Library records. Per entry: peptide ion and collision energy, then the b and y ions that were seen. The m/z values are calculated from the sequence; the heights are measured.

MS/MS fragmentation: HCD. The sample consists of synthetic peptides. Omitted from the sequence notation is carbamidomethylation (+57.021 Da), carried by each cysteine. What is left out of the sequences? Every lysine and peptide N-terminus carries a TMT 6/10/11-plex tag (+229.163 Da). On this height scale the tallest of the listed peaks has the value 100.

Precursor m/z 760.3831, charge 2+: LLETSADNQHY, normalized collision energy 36
182.081 10 y1
319.140 61 y2
343.254 41 b1
447.199 3 y3
456.338 33 b2
561.242 4 y4
585.381 50 b3
669.846 9 b10 2+
686.429 35 b4
773.461 41 b5
844.498 24 b6
959.525 100 b7
1073.568 62 b8
1201.626 40 b9

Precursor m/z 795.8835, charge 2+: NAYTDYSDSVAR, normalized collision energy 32
175.119 37 y1
246.156 4 y2
344.213 35 b1
345.224 4 y3
415.250 29 b2
432.257 100 y4
547.283 4 y5
578.314 25 b3
624.281 2 y11 2+
634.315 4 y6
679.361 12 b4
794.388 79 b5
797.379 77 y7
912.406 8 y8
957.452 13 b6
1013.453 17 y9
1044.484 6 b7
1159.510 49 b8
1176.517 21 y10
1246.542 14 b9
1247.554 26 y11
1345.611 7 b10
1416.648 12 b11

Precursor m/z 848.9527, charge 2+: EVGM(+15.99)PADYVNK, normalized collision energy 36
359.213 100 b1
376.276 45 y1
458.281 53 b2
490.319 66 y2
515.303 58 b3
518.287 6 y7 2+
589.387 27 y3
662.338 29 b4
752.450 97 y4
830.428 3 b6
867.477 24 y5
938.514 10 y6
945.455 18 b7
1035.567 95 y7
1108.518 4 b8
1182.603 2 y8
1207.587 2 b9
1239.624 6 y9
1338.693 2 y10

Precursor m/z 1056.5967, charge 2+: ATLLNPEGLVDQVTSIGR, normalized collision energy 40
175.119 28 y1
232.140 10 y2
301.207 64 b1
345.224 5 y3
402.255 100 b2
432.257 10 y4
515.339 90 b3
533.304 11 y5
628.423 53 b4
632.373 6 y6
742.466 61 b5
760.431 83 y7
875.458 10 y8
968.561 8 b7
974.527 6 y9
1025.583 13 b8
1087.611 5 y10
1138.667 3 b9
1144.632 27 y11
1273.675 6 y12
1352.762 11 b11
1370.727 50 y13
1484.770 17 y14
1597.854 11 y15
1811.986 4 y17

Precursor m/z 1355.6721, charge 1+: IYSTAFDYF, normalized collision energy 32
329.150 1 y2
343.254 44 b1
506.318 34 b2
593.350 34 b3
694.397 43 b4
765.434 52 b5
912.503 24 b6
1027.530 100 b7

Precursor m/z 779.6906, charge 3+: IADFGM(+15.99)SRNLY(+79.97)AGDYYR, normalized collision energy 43
175.119 72 y1
343.254 44 b1
414.291 24 b2
501.246 20 y3
529.318 100 b3
619.313 2 b9 2+
673.294 4 y5
675.856 1 b10 2+
676.387 13 b4
685.798 13 y10 2+
729.314 7 y11 2+
733.408 30 b5
744.331 7 y6
832.889 9 b12 2+
880.444 2 b6
987.361 14 y7
1100.445 6 y8
1214.488 5 y9

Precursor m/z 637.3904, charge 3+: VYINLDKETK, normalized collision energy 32
329.239 25 b1
376.276 8 y1
477.323 10 y2
482.316 100 y4 2+
492.302 12 b2
539.829 8 y5 2+
596.371 6 y6 2+
605.386 8 b3
606.366 8 y3
652.903 8 b7 2+
653.393 18 y7 2+
709.935 14 y8 2+
717.424 10 b8 2+
719.429 7 b4
767.948 4 b9 2+
791.466 47 y9 2+
832.513 4 b5
947.540 39 b6
963.624 3 y4
1078.651 3 y5
1305.778 2 y7

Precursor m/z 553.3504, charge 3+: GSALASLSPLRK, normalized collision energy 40
266.692 2 y2 2+
287.192 13 b1
323.234 1 y3 2+
371.760 15 y4 2+
374.224 20 b2
376.276 63 y1
415.276 8 y5 2+
445.261 59 b3
471.819 7 y6 2+
532.377 3 y2
550.853 13 y8 2+
558.345 81 b4
607.395 13 y9 2+
629.382 79 b5
641.888 14 b11 2+
642.914 13 y10 2+
645.461 2 y3
686.430 20 y11 2+
716.414 100 b6
916.530 28 b8
942.630 11 y6
1029.662 27 y7
1100.699 31 y8
1126.667 6 b10
1213.783 10 y9